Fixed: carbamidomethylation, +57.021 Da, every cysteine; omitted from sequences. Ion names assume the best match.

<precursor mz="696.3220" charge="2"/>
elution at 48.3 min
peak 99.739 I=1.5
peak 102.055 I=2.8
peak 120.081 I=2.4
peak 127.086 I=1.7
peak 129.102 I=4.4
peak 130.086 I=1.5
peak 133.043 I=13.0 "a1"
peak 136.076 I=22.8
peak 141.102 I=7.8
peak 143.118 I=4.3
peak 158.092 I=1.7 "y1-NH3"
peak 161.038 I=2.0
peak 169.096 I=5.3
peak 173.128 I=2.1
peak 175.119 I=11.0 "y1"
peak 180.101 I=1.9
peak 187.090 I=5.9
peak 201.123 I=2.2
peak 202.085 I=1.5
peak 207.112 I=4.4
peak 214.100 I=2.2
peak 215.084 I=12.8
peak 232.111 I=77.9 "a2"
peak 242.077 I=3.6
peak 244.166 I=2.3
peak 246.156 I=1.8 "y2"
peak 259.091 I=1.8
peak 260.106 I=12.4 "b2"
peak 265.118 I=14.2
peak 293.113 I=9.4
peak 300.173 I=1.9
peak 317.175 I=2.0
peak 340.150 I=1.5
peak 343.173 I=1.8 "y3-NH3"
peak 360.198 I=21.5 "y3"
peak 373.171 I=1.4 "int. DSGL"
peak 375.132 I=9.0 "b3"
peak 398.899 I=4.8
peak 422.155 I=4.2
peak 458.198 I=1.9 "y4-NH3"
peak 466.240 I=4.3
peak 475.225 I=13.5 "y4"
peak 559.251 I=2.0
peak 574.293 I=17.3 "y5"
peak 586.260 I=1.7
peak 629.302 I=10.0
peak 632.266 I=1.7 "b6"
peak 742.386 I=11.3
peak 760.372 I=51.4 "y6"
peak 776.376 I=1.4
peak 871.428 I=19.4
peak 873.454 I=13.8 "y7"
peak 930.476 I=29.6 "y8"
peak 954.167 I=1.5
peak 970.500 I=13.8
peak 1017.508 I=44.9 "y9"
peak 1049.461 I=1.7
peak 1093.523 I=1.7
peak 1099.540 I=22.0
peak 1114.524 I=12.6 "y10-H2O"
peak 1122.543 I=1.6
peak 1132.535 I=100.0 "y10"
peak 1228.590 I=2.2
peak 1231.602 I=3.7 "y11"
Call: CVDSGLWVDNAR, very high
Molecular formula: C58H90N18O20S | Precursor error: -0.4 ppm | Matched intensity: 66% | Cleavages seen: 11 of 11 | From protein: Hsp90 chaperone protein kinase-targeting subunit (G4LZY4) | Residues: 342-353 | Protein's organism: Schistosoma mansoni | Observed mass: 1390.629 Da | Stretches of unproven order: none

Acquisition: Sample origin: Schistosoma mansoni. Conditions of this sample: material: esophageal fragment of adult worm; time: adult, 45 days after mouse infection. Digestion: trypsin. Instrument: Q Exactive HF.